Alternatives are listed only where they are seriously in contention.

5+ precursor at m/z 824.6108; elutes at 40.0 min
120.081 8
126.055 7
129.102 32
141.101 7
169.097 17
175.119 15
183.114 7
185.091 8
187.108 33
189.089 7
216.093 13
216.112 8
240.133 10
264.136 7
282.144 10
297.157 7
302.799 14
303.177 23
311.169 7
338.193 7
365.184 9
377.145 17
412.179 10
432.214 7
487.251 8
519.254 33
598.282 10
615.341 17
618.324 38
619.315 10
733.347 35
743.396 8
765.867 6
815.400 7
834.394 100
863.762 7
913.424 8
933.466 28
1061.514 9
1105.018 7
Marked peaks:
175.119  y1
303.177  y2
432.214  y3
519.254  y4
618.324  y5
733.347  y6
834.394  y7
933.466  y8
1061.514  y9
765.867  y14^2+
615.341  b6
743.396  b7
863.762  b24^3+
141.101  internal PA-CO
169.097  internal PA
185.091  internal PS
187.108  internal VS
189.089  internal TS
264.136  internal PSP-H2O
282.144  internal PSP
297.157  internal PAQ
412.179  internal PAQD
598.282  internal PPSTSQ
Possible peptides:
1) KTSQAVQPESRPVEAEKPSPAQDQPPSTSQVTDVSEQR (0.90)
Modified residues: none; Formula: C171H280N52O66; Monoisotopic mass: 4118.0152 Da; Precursor mass error: +0.6 ppm; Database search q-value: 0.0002; Residues the ladder does not order: K1-V6, P8-Q24, P25-S29

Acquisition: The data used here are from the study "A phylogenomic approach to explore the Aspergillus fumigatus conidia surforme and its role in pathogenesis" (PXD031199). Sample conditions: material: conidial surface peptides (trypsin shaving); medium: potato dextrose agar. For digestion, trypsin was used. Data acquired on Q Exactive HF.